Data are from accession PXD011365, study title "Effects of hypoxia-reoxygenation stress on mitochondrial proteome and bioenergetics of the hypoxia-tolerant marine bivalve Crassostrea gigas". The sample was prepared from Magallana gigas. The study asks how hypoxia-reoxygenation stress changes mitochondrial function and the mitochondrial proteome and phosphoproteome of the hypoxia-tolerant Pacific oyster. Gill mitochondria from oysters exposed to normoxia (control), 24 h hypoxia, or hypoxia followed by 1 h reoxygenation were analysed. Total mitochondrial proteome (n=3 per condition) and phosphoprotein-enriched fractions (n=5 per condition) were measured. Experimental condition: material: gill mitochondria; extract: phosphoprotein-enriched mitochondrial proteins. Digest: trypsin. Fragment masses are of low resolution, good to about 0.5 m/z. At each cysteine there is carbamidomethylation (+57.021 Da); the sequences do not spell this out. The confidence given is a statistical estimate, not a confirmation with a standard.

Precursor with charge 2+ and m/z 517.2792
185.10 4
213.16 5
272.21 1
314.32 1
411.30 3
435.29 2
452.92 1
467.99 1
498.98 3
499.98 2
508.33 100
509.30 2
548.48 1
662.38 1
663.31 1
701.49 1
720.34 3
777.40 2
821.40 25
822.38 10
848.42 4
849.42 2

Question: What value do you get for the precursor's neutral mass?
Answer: 1032.544 Da = 2 × (m/z − 1.00728).

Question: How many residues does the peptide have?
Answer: It has 11 residues.

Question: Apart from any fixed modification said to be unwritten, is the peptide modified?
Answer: Modifications to report: none.

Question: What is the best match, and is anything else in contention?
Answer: VLTGDLGGSSK
Estimated confidence: 0.99
Lower-ranked matches: none in contention

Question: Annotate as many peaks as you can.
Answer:
508.33 precursor-H2O 2+
821.40 y9
822.38 y9 iso1
213.16 b2
185.10 a2
411.30 y9 2+
720.34 y8
435.29 y5

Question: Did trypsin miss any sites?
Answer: Zero.